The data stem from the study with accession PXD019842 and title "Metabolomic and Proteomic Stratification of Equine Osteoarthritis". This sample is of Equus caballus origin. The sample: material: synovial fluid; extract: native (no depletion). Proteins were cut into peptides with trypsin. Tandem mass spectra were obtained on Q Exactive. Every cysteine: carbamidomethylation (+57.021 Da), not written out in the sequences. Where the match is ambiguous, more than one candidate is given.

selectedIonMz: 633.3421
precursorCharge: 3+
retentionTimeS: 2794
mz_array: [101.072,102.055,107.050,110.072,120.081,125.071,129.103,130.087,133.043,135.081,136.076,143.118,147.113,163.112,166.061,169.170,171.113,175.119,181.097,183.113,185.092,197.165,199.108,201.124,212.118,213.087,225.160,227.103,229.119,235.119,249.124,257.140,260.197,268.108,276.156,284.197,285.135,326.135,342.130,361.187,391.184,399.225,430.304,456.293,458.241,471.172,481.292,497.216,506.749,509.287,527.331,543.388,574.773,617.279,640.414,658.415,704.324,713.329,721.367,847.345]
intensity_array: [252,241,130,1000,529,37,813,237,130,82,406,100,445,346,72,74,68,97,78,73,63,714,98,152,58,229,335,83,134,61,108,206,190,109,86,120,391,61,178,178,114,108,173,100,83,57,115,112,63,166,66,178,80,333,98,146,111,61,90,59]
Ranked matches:
#1 (+26)-VVFHPDYQEVDIGLIK, 0.85
Explained intensity: 72%; Protein's organism: Equus caballus; Precursor neutral mass: 1897.004 Da; Residues whose order the peaks leave open: V1-V2, F3-H4, P5-D6, Y7-Q8, E9-V10, G13-L14
Peak annotations:
110.072: Imm-H
129.103: y1-18
197.165: a2
120.081: Imm-F
147.113: y1
136.076: Imm-Y
285.135: int. FH
225.160: b2
101.072: Imm-Q
102.055: Imm-E
130.087: y1-17
213.087: int. PD
257.140: int. FH-28
260.197: y2
361.187: b6^2
543.388: y5
430.304: y4
509.287: b4
201.124: int. EV-28
658.415: y6
229.119: int. EV
284.197: int. IGL
481.292: a4
497.216: int. FHPD
399.225: int. DIGL
143.118: int. IG-28
721.367: b6
171.113: int. IG
185.092: int. PD-28
506.749: b8^2
235.119: int. HP